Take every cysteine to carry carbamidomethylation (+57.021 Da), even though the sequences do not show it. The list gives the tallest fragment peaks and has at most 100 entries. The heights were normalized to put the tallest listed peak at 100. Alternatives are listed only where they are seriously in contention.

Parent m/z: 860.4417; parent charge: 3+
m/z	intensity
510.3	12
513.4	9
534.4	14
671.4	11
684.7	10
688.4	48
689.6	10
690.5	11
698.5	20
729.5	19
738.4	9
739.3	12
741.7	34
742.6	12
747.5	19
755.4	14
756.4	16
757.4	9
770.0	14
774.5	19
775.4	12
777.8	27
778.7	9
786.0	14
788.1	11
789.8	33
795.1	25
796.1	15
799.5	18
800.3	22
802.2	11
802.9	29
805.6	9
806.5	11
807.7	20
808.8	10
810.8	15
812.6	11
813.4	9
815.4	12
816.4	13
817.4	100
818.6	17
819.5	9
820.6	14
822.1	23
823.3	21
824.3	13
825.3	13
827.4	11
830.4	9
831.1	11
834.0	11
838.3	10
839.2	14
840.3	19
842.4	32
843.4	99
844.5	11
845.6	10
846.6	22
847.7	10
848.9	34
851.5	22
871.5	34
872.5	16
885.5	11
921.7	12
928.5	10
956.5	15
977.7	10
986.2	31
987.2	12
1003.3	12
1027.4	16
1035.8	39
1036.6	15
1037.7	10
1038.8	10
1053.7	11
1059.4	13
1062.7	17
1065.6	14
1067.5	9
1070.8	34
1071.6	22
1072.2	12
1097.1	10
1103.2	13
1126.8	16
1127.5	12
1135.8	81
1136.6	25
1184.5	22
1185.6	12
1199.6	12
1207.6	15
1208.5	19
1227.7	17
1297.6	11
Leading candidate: DKLRKDDPVTNLNNAFEVAEKY (confident)
PTMs: none | Theoretical neutral mass: 2578.3027 Da | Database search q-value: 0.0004 | Source protein: Alpha-actinin-4 (ACTN4, O43707) | Protein positions: 213-234 | Neutral mass: 2578.303 Da | Stretches of unproven order: D1-L3, K5-D6, T10-N11, A19-E20
Identified fragments: 1135.8 b_20^2+, 1035.8 b_18^2+, 1070.8 y_9 or b_19^2+, 741.7 y_19^3+, 871.5 b_7, 986.2 b_17^2+, 1184.5 y_10, 698.5 b_12^2+, 872.5 b_7 iso1, 756.4 b_6, 956.5 y_8, 755.4 b_13^2+, 1185.6 y_10 iso1, 921.7 b_16^2+, 1199.6 b_21^2+, 510.3 y_4, 885.5 y_7, 1297.6 y_11, 806.5 y_14^2+, 812.6 b_14^2+, 738.4 y_6, 1067.5 b_9, 757.4 b_6 iso1, 513.4 b_4

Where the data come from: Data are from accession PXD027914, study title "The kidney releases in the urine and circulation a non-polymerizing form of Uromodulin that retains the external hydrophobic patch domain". In terms of species, the sample is from Homo sapiens. Conditions of this sample: method: Orbitrap Fusion Lumos, chymotrypsin digest, CID. Digestion was done with chymotrypsin. Peptide fragmentation: CID. Fragment masses are of low resolution, good to about 0.5 m/z.